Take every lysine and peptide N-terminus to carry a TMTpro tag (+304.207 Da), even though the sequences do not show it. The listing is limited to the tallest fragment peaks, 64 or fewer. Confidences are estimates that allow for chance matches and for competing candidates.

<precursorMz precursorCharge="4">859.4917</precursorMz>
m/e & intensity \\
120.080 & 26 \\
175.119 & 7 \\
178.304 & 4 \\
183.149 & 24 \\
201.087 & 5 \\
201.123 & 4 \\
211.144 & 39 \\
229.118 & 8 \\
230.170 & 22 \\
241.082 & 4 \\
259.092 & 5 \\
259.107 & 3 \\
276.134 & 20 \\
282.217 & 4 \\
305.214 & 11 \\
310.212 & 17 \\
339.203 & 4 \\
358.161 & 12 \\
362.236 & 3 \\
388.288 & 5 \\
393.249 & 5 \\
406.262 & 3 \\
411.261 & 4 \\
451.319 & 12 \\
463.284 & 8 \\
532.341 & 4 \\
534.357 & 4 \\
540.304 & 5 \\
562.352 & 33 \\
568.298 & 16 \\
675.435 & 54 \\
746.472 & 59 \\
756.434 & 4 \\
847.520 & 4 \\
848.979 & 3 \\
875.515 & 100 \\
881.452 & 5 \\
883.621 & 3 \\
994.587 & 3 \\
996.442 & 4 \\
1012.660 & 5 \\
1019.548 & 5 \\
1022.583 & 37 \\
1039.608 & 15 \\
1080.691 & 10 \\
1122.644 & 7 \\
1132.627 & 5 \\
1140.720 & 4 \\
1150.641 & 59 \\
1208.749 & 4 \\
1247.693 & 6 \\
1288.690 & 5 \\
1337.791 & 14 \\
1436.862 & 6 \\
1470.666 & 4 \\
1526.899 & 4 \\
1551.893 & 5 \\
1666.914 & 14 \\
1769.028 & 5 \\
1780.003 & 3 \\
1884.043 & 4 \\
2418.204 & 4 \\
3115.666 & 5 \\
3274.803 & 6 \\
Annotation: y1 451.32 | y2 883.62 | y3 1012.66 | y4 1140.72 | y8 1526.90 | y10 1769.03 | y11 1884.04 | b1 406.26 | b4 1080.69 | b5 1208.75 | b6 1337.79 | b7 1436.86 | b8 1551.89 | b9 1666.91 | b10 1780.00 | y4-NH3++ 562.35 | b4-NH3++ 532.34 | cleaved tag 305.21
Peptide candidates:
- TKLEQQ(deam)VDDLEGSLEQEKK	very likely
Formula: C125[13C]28H256N28[15N]8O50
Theoretical neutral mass: 3433.9298 Da
Precursor error: +2.3 ppm
Intensity explained: 18%
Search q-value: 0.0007
Precursor neutral mass: 3433.938 Da
Residues whose order the peaks leave open: K2-E4, G12-E15

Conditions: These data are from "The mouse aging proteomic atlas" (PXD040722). This one is from Mus musculus. The sample: strain: C57BL/6J; genotype: wild type; mixed in run: ages 6, 15, 24 and 30 months. Proteins were cut into peptides with trypsin. For these measurements the instrument was Orbitrap Fusion Lumos.